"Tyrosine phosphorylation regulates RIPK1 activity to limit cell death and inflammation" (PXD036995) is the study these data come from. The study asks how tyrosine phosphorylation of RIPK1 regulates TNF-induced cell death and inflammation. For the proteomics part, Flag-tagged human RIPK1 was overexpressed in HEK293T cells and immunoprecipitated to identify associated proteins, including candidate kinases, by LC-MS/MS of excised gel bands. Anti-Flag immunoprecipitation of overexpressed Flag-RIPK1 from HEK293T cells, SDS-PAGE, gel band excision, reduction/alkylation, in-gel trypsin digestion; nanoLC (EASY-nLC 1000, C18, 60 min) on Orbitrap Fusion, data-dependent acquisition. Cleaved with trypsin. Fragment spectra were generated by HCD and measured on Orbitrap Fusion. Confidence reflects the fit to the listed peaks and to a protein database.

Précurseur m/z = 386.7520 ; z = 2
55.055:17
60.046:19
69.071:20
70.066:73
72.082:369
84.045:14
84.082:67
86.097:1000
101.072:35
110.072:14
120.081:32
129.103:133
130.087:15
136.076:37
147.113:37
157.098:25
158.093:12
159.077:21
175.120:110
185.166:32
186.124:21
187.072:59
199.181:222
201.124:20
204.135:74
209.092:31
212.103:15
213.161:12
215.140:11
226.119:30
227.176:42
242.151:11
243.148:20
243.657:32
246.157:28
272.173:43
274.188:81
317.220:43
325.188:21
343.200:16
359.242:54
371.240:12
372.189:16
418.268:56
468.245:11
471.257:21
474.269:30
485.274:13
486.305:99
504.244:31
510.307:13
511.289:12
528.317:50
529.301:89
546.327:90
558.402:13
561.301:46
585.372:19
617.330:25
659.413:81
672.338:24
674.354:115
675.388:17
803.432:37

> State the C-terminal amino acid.
Lysine, written K.

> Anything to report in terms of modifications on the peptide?
None to report.

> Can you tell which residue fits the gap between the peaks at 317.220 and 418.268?
The spacing of 101.048 matches threonine (T), whose residue mass is 101.048.

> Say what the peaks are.
y1 +K = 147.113, y2 +G = 204.135, y3 +I = 317.220, y4 +T = 418.268, y5 +Q = 546.327, y6 +L = 659.413, b2 +LL = 227.176, y1-H2O = 129.103, y1-NH3 = 130.087, y2-H2O = 186.124, y4-NH3²⁺ = 201.124, y5-H2O = 528.317, y5-NH3 = 529.301, a2 = 199.181, TI internal = 215.140, LQ internal = 242.151, LQT-H2O internal = 325.188, LQT internal = 343.200, imm. Q-NH3 = 84.045, imm. K-NH3 = 84.082, imm. L/I = 86.097, imm. Q = 101.072

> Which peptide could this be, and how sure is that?
LLQTIGK (prob. 99%)
Probably mixed in: INKELSDLAR (3+, m/z 386.89): y1 = 175.120, y2 = 246.157, y3 = 359.242, y4 = 474.269, b4 = 485.274, y5 = 561.301, y7 = 803.432